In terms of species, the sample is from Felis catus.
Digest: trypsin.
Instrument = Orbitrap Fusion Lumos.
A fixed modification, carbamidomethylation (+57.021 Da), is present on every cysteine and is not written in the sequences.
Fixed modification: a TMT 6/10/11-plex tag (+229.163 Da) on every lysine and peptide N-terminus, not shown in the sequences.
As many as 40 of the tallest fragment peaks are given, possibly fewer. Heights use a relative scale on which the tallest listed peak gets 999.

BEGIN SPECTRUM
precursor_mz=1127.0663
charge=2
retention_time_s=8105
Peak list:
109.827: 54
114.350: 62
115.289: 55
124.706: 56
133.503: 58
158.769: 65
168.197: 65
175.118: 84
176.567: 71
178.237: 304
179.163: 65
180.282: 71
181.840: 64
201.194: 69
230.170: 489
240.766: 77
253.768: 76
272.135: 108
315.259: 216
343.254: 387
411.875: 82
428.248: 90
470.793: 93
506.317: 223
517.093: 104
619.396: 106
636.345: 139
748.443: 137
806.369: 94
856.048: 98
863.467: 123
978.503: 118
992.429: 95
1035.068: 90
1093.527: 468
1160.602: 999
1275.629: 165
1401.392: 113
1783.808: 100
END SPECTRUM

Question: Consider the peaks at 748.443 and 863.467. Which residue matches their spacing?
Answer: A residue mass of 115.027, that of aspartate (D), matches the observed gap of 115.024.

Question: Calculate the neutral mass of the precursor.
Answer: 2252.118 Da, the result of (m/z minus 1.00728) times 2.

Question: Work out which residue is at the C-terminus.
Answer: R, arginine.

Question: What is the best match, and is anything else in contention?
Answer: LYLEDDDPVQAEAYINR
Confidence in the match: 0.99

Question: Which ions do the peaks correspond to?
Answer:
y10	1160.60
whole tag	230.17
b7	1093.53
b1	343.25
b2	506.32
a1	315.26
y11	1275.63
y5	636.35
b4	748.44
b5	863.47
b6	978.50
y2-NH3	272.14
b3	619.40
y1	175.12

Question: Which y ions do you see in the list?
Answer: y1, y5, y10 and y11.

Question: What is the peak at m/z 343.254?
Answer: That peak, m/z 343.254, is b1: the first residue (L), charge 1+.

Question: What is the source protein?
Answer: COP9 signalosome complex subunit 4 (COPS4, A0ABI7Y5P5), residues 154 to 170.

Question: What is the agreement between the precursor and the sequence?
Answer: By calculation the m/z is 1127.0655, which means an error of +0.7 ppm.